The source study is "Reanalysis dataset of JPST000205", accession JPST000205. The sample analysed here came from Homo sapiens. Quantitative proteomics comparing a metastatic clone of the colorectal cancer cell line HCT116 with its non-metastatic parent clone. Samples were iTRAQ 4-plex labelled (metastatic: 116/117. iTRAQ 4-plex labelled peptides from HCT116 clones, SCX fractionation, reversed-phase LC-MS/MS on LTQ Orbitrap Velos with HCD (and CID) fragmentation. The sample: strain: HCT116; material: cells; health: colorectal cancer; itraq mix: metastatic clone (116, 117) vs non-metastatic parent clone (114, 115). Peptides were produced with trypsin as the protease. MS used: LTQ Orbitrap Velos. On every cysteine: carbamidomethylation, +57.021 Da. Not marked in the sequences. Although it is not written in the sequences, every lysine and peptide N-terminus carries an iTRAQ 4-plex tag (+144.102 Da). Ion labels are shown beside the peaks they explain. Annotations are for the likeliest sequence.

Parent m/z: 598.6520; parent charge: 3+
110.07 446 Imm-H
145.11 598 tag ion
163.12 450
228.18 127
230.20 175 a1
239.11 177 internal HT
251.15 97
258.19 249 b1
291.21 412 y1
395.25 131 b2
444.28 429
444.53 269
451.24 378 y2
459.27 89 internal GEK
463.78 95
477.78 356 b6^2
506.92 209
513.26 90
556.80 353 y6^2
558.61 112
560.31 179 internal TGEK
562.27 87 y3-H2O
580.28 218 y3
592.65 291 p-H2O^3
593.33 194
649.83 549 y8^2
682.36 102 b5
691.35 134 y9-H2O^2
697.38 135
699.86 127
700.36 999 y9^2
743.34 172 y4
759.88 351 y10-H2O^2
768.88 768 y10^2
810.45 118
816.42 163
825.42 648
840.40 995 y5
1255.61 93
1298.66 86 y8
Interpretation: IHTGEKPYECK
Chance of being right: 50%
Not ruled out: LHTGEKPYECK [50%]
These differ only by I and L, which have the same mass.